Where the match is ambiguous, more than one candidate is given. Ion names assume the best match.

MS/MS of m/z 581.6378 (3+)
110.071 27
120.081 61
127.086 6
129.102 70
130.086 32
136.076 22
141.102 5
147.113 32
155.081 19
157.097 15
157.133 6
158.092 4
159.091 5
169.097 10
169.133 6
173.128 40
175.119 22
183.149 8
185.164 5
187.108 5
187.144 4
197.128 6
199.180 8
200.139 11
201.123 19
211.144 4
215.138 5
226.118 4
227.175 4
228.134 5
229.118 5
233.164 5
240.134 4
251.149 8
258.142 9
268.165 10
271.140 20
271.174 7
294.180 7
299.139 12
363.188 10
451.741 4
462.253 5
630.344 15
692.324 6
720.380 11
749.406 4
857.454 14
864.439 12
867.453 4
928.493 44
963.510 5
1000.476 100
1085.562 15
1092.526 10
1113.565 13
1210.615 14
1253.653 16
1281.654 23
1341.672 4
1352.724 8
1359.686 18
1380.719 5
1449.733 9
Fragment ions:
y1 +K	147.113
y3 +SE	363.188
y4 +V	462.253
y6 +PA	630.344
y10	1092.526
y13 +PGL	1359.686
b2 +GV	157.097
b3 +N	271.140
b10	1000.476
b11 +L	1113.565
b12 +P	1210.615
b13 +A	1281.654
b14 +V	1380.719
y1-NH3	130.086
y2-H2O	258.142
y13-H2O	1341.672
b15-H2O	1449.733
a2	129.102
a11	1085.562
a13	1253.653
a14	1352.724
int(PG-CO)	127.086
int(PA-CO)	141.102
int(PG)	155.081
int(PA)	169.097
int(PV-CO)	169.133
int(LP-CO)	183.149
int(VS)	187.108
int(PV)	197.128
int(NL-CO)	200.139
int(LP)	211.144
int(NL)	228.134
int(LPG)	268.165
Plausible peptides:
1. GVNLPGLPVDLPAVSEK plus a calcium ion in place of two protons (+37.947 Da), site not determined [likely]
2. GVNLPGIPVDLPAVSEK, carrying a calcium ion in place of two protons (+37.947 Da) at an undetermined site [long shot]
Mass alone cannot separate the I and L versions.
Observed mass: 1741.892 Da

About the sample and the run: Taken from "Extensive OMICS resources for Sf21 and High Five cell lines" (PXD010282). The study's record names Spodoptera frugiperda and Trichoplusia ni. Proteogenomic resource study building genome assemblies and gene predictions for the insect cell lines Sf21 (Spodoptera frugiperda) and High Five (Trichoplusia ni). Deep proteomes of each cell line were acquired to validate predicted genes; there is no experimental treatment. Enzyme: trypsin. Charge deconvolution was applied to those fragments whose charge was readable.